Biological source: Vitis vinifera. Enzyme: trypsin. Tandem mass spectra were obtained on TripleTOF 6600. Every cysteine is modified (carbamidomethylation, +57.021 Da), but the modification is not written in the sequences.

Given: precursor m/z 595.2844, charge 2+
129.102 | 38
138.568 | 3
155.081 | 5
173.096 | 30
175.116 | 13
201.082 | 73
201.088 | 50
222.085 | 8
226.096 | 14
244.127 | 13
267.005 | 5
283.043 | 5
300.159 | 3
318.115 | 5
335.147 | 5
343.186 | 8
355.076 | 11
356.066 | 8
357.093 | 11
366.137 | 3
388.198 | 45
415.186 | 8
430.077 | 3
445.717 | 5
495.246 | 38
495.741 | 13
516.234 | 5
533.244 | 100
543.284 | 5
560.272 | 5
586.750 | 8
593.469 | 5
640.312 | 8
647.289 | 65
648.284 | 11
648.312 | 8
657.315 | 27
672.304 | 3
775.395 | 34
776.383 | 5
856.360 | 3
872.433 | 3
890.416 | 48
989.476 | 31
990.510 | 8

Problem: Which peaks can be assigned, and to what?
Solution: 175.116: y1 +R | 335.147: y2 +C | 533.244: y4 +PT | 647.289: y5 +N | 775.395: y6 +K | 388.198: y6²⁺ | 890.416: y7 +D | 445.717: y7²⁺ | 989.476: y8 +V | 495.246: y8²⁺ | 201.088: b2 +AE | 300.159: b3 +V | 415.186: b4 +D | 543.284: b5 +K | 657.315: b6 +N | 318.115: y2-NH3 | 516.234: y4-NH3 | 872.433: y7-H2O | 640.312: b6-NH3 | 173.096: a2 | 586.750: parent-NH3²⁺ | 244.127: int DK | 495.741: y8²⁺ isotope | 648.284: y5 isotope

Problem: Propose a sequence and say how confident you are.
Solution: AEVDKNPTCR, confident, 99%

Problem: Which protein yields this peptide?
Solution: Peroxidase (VitviT2T_010913, A0ABY9C964), residues 113 to 122 (not unique: other genes encoding it, 1).

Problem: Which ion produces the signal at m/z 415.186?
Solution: m/z 415.186 is b4: the first 4 residues (AEVD), charge 1+.